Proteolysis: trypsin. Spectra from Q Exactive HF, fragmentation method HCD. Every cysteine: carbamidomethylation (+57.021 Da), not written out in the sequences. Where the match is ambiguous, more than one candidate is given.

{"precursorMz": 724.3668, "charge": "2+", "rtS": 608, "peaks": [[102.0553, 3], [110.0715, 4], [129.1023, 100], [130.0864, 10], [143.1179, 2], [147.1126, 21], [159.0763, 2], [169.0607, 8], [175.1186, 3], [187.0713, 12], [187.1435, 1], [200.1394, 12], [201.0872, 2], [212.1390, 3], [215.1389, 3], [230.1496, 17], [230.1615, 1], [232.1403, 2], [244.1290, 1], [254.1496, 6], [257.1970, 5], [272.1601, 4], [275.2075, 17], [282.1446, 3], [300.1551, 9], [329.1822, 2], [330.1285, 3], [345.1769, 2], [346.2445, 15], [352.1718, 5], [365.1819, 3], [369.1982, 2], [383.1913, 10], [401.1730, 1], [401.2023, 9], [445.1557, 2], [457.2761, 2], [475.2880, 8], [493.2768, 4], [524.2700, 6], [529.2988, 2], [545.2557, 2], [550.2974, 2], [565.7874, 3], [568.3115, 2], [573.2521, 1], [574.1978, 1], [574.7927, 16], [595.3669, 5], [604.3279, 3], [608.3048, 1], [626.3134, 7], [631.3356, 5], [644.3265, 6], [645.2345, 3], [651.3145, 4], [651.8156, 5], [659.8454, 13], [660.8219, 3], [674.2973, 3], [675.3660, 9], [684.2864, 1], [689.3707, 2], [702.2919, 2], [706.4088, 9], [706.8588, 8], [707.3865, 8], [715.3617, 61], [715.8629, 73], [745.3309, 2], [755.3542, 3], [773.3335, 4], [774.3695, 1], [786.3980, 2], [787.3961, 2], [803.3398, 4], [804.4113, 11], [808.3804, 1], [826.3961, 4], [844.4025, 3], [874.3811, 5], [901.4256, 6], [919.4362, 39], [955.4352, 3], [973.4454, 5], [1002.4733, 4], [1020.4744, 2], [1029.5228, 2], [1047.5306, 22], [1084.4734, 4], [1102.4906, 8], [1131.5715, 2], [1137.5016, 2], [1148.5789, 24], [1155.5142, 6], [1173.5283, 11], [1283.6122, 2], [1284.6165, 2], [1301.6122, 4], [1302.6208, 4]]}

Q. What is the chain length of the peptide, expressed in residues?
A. 13 residues in total.

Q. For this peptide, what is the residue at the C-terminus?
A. Lysine, K.

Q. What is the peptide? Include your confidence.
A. EGITKDEAEEAKK
How sure: 99%

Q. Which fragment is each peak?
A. 147.1126 y1 | 275.2075 y2 | 346.2445 y3 | 475.2880 y4 | 604.3279 y5 | 675.3660 y6 | 804.4113 y7 | 919.4362 y8 | 1047.5306 y9 | 524.2700 y9++ | 1148.5789 y10 | 574.7927 y10++ | 631.3356 y11++ | 659.8454 y12++ | 187.0713 b2 | 300.1551 b3 | 401.2023 b4 | 529.2988 b5 | 644.3265 b6 | 844.4025 b8 | 973.4454 b9 | 1102.4906 b10 | 1173.5283 b11 | 1301.6122 b12 | 651.3145 b12++ | 129.1023 y1-H2O | 130.0864 y1-NH3 | 257.1970 y2-H2O | 457.2761 y4-H2O | 329.1822 y6-H2O++ | 786.3980 y7-H2O | 901.4256 y8-H2O | 1029.5228 y9-H2O | 565.7874 y10-H2O++ | 169.0607 b2-H2O | 282.1446 b3-H2O | 383.1913 b4-H2O | 626.3134 b6-H2O | 755.3542 b7-H2O | 826.3961 b8-H2O | 955.4352 b9-H2O | 1084.4734 b10-H2O | 1155.5142 b11-H2O | 1283.6122 b12-H2O | 102.0553 a1 | 159.0763 a2 | 272.1601 a3 | 715.3617 prec-H2O++ | 187.1435 int IT-CO | 200.1394 int AK | 201.0872 int EA | 212.1390 int TK-H2O | 215.1389 int IT | 230.1496 int TK | 244.1290 int KD | 330.1285 int EAE | 345.1769 int TKD | 445.1557 int DEAE | 651.8156 b12++ iso1 | 715.8629 prec-H2O++ iso1 | 1284.6165 b12-H2O iso1 | 1302.6208 b12 iso1

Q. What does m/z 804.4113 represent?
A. m/z 804.4113: y7, the last 7 residues (EAEEAKK), charge 1+.